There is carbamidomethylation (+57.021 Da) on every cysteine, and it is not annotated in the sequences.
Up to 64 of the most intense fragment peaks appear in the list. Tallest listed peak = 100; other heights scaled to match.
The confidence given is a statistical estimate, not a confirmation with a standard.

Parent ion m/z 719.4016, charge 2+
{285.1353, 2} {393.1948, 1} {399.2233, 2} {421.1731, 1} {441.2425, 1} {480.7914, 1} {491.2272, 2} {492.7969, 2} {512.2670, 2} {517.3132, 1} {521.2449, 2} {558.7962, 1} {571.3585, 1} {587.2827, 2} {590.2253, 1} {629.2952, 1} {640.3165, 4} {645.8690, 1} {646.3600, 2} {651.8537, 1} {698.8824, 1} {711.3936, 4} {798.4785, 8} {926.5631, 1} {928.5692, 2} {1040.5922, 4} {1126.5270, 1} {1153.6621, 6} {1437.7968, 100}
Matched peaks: 517.3132 -> y3 +K(hib)QR; 798.4785 -> y6 +PAL; 1040.5922 -> y8 +NQ; 1153.6621 -> y9 +I; 645.8690 -> y10²⁺ +H; 285.1353 -> b2 +FH; 512.2670 -> b4 +IN; 640.3165 -> b5 +Q; 1437.7968 -> p
Plausible peptides:
1) FHINQPALK(hib)QR | 90%
Mods: hydroxyisobutyrylation on K9
Elemental formula: C65H104N20O17
Theoretical neutral mass: 1436.7888 Da
Precursor error: -0.1 ppm
Intensity explained: 80%
Cleavages seen: 6 of 10
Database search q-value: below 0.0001
Protein match: Outer mitochondrial transmembrane helix translocase (Atad1, Q9D5T0)
Residues: 255-265
Organism: Mus musculus

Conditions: In terms of species, the sample is from Mus musculus. Protein cleavage by trypsin. These spectra were measured on timsTOF Pro. The peak lists were processed by MaxQuant, which moves fragments of known charge to their 1+ m/z.